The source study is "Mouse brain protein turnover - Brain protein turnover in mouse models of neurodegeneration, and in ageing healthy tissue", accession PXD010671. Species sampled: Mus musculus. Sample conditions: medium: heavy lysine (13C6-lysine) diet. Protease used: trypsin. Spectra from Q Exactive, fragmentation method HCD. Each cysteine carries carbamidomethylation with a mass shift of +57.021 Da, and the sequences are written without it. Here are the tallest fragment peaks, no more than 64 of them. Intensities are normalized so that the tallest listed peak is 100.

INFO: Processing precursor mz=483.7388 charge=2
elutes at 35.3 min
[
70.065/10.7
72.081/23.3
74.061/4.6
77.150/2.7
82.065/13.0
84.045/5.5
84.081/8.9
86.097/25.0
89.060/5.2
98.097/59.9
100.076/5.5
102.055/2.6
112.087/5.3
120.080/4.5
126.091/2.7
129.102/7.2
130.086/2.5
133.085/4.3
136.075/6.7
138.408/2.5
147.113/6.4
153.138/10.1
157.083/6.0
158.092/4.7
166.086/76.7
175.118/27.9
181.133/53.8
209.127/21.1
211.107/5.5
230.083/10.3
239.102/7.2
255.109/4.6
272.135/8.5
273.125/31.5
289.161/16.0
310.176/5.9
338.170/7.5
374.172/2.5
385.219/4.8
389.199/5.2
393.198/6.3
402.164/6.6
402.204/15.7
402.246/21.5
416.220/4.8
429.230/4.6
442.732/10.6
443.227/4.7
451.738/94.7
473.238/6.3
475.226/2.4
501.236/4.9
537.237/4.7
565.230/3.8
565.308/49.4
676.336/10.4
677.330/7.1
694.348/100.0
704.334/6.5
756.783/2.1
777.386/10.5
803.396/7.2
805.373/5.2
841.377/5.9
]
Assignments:
72.08 immonium V
84.05 immonium E-H2O
86.10 immonium L/I
98.10 a1
102.06 immonium E
112.09 immonium R-NH3
126.09 b1
136.08 immonium Y
158.09 y1-NH3
175.12 y1
209.13 b2-CH4SO
272.14 y2-NH3
273.13 b2
289.16 y2
338.17 b3-CH4SO
374.17 a3
385.22 y3-NH3
402.16 b3
402.25 y3
451.74 precursor-CH4SO²⁺
475.23 precursor-NH3²⁺
501.24 b4-CH4SO
537.24 a4
565.23 b4
565.31 y4
676.34 y5-H2O
677.33 y5-NH3
694.35 y5
777.39 y6-CH4SO
841.38 y6
Putative peptide: [Delta:H(2)C(2)]-VM[Oxidation]EYINR [very likely]
Cleavages seen: 6 of 6 | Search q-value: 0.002